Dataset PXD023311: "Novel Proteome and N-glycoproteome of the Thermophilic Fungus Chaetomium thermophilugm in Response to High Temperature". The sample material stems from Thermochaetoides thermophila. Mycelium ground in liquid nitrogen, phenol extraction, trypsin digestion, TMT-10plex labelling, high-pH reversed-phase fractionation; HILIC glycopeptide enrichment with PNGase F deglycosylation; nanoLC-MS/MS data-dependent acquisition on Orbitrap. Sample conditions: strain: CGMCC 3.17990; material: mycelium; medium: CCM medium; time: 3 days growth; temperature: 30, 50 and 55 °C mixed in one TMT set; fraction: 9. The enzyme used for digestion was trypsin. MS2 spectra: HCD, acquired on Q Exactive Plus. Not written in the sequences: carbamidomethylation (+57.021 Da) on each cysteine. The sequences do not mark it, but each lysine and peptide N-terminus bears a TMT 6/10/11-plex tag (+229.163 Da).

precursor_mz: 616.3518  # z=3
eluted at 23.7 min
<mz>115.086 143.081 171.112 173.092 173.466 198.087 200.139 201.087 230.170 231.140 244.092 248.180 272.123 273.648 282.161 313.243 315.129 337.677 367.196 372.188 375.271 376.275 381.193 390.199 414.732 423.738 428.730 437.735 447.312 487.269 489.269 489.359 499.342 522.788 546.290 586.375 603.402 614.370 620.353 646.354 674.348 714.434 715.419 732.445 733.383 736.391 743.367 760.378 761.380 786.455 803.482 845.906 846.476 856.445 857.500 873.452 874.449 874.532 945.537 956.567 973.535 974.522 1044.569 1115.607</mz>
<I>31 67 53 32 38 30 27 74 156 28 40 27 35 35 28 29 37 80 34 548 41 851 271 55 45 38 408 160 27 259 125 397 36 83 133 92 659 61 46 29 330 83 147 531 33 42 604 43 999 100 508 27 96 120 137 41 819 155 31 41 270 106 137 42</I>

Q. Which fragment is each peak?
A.
376.275  y1 +K
489.359  y2 +L
603.402  y3 +N
732.445  y4 +E
803.482  y5 +A
390.199  b1 +C
489.269  b2 +V
546.290  b3 +G
674.348  b4 +Q
761.380  b5 +S
973.535  b7 +LV
1044.569  b8 +A
1115.607  b9 +A
586.375  y3-17
714.434  y4-18
715.419  y4-17
786.455  y5-17
857.500  y6-17
956.567  y7-17
743.367  b5-18
856.445  b6-18
646.354  a4
733.383  a5
945.537  a7
115.086  internal AA-28
143.081  internal AA
171.112  internal VA
173.092  internal AE-28
201.087  internal AE
244.092  internal EN
272.123  internal AAE
315.129  internal AEN
372.188  internal VGQS
230.170  cleaved tag

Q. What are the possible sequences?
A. CVGQSLVAAENLK
Confidence: confident

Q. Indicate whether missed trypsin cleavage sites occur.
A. The peptide contains none.

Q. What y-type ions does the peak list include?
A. y1, y2, y3, y4 and y5.